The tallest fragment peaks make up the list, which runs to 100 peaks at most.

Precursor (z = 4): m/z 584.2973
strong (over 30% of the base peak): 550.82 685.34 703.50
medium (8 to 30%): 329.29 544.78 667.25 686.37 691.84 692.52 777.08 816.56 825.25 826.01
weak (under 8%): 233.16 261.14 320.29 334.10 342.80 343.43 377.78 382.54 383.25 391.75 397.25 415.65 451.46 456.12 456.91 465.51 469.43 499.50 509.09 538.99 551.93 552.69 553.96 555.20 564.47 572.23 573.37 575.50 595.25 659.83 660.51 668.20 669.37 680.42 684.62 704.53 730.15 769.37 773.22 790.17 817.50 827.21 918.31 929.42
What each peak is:
b6^2+: 343.43
y9^2+: 538.99
y14-H2O^3+: 544.78
y14^3+: 550.82
y11^2+: 659.83
b6-H2O: 667.25
b6-H2O 13C: 668.20
b6: 685.34
b6 13C: 686.37
y12^2+: 703.50
y13^2+: 777.08
y14-H2O^2+: 816.56
y14^2+: 825.25
b8: 929.42
Best hit: FITHSVPFSEINTAFDLMHK
Certainty: 99%
Mods: none
Formula: C108H160N26O30S
Calculated mass: 2333.1514 Da
Mass error: +3.7 ppm
Intensity explained: 65%
Bonds covered: 5 of 19
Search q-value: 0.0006
Stretches of unproven order: F1-V6, E10-I11, N12-K20

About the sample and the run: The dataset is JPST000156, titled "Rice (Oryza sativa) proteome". The sample was sourced from Oryza sativa. Sample details: material: undifferentiated cultured cells; extract: tryptic digest; fraction: IEF fraction 4. Digest: trypsin. Note that the instrument was LTQ Orbitrap. Fragment m/z values are accurate only to about 0.5.